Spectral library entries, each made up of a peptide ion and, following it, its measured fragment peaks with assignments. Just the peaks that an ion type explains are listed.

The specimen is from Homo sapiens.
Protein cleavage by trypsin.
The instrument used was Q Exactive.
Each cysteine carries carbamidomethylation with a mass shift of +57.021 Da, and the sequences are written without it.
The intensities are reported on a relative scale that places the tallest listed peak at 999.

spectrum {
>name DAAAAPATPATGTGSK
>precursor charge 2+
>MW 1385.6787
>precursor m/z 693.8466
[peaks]
'143.081': 42 (int(AA))
'147.113': 15 (y1)
'159.076': 24 (a2)
'169.097': 44 (int(AP))
'187.071': 93 (b2)
'214.118': 17 (int(AAA))
'240.134': 17 (int(AAP))
'258.108': 278 (b3)
'270.145': 25 (int(PAT))
'301.150': 15 (a4)
'311.134': 13 (b4-H2O)
'329.145': 274 (b4)
'341.180': 16 (int(APAT))
'372.188': 18 (a5)
'400.182': 92 (b5)
'401.205': 18 (y9-H2O^2+)
'449.234': 16 (y5)
'550.284': 27 (y6)
'718.372': 291 (y8)
'819.417': 52 (y9)
'969.506': 39 (y11-H2O)
'987.511': 999 (y11)
'1058.536': 71 (y12)
}
Chance of being right: 99%

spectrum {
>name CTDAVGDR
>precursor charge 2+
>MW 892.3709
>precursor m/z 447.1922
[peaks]
'158.092': 31 (y1-NH3)
'175.119': 215 (y1)
'234.090': 183 (a2)
'244.074': 29 (b2-H2O)
'262.085': 89 (b2)
'330.139': 58 (y3-NH3)
'347.166': 351 (y3)
'359.100': 49 (b3-H2O)
'377.111': 105 (b3)
'517.272': 444 (y5)
'614.289': 17 (y6-H2O)
'632.297': 999 (y6)
'715.335': 17 (y7-H2O)
'733.346': 301 (y7)
}
Chance of being right: 99%

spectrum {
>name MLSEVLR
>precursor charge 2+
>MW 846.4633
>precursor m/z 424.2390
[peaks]
'175.119': 101 (y1)
'201.123': 31 (int(LS))
'217.081': 27 (int(SE))
'217.137': 359 (a2)
'245.131': 42 (b2)
'270.192': 26 (y2-H2O)
'271.174': 42 (y2-NH3)
'288.202': 25 (y2)
'316.149': 30 (int(SEV))
'387.271': 99 (y3)
'516.315': 62 (y4)
'585.334': 18 (y5-H2O)
'586.321': 26 (y5-NH3)
'603.345': 999 (y5)
'698.422': 46 (y6-H2O)
'716.430': 304 (y6)
}
Chance of being right: 99%